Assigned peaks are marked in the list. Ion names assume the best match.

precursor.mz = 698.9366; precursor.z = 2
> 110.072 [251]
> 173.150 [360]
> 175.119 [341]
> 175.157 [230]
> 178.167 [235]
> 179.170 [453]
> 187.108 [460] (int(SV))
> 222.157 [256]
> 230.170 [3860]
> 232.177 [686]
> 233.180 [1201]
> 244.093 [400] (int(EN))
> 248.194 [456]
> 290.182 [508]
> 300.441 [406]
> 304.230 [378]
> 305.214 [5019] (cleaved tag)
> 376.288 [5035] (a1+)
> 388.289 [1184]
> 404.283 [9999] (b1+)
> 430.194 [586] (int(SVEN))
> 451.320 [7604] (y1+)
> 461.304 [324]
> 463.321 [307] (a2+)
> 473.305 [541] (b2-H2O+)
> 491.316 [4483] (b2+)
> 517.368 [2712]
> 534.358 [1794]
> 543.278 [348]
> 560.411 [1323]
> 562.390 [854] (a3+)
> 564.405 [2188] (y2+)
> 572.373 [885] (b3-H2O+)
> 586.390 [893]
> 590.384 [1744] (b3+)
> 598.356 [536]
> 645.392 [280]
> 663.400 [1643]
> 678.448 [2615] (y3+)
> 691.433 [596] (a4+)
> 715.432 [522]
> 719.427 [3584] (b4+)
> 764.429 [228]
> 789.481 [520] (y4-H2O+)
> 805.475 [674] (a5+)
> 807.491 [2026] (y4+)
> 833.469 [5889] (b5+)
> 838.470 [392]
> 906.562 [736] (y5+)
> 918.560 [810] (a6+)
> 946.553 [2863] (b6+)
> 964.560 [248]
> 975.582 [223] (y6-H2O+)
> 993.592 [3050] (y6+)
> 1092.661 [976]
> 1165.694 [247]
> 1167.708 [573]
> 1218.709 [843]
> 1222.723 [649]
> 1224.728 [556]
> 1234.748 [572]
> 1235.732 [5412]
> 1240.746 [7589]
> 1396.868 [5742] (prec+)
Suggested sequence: [+304.2071]-VSVENIK[+304.2071]
Probability: 0.99
Other contenders: none
Mods: a TMTpro tag on the N-terminus and a TMTpro tag on K7; Intensity explained: 64%; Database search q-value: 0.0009; Precursor neutral mass: 1395.859 Da; Stretches of unproven order: none

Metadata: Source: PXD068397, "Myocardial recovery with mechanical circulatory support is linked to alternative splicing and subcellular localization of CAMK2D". The specimen is from Homo sapiens. Proteins were proteolysed with trypsin. Tandem mass spectra were obtained on Q Exactive HF-X. These are deconvoluted peaks, so an ion of higher charge, the precursor included, can appear at its 1+ m/z.